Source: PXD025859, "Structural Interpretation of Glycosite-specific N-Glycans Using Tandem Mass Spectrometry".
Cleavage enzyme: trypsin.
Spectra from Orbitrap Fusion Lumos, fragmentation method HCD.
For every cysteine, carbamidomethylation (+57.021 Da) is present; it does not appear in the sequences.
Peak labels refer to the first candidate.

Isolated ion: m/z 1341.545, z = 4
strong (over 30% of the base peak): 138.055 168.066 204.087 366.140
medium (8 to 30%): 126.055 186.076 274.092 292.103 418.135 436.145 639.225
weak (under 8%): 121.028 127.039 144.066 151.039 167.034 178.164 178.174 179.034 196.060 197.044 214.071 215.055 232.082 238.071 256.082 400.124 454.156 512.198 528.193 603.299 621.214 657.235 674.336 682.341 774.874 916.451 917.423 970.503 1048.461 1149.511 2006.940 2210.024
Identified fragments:
603.299 y5
674.336 y6
917.423 y8
1048.461 y9
1149.511 y10
138.055 HexNAc fragment oxonium
144.066 HexNAc fragment oxonium
168.066 HexNAc-2H2O oxonium
186.076 HexNAc-H2O oxonium
204.087 HexNAc oxonium
274.092 NeuAc-H2O oxonium
292.103 NeuAc oxonium
366.140 HexHexNAc oxonium
512.198 HexHexNAcFuc oxonium
528.193 Hex2HexNAc oxonium
657.235 HexHexNAcNeuAc oxonium
2006.940 Y0
2210.024 Y1
Candidates, best first:
1. AVISMLNETMNEAPEETK carrying about 3356 Da of N-glycan of unsettled composition [strong, 90%]
Observed mass: 5362.151 Da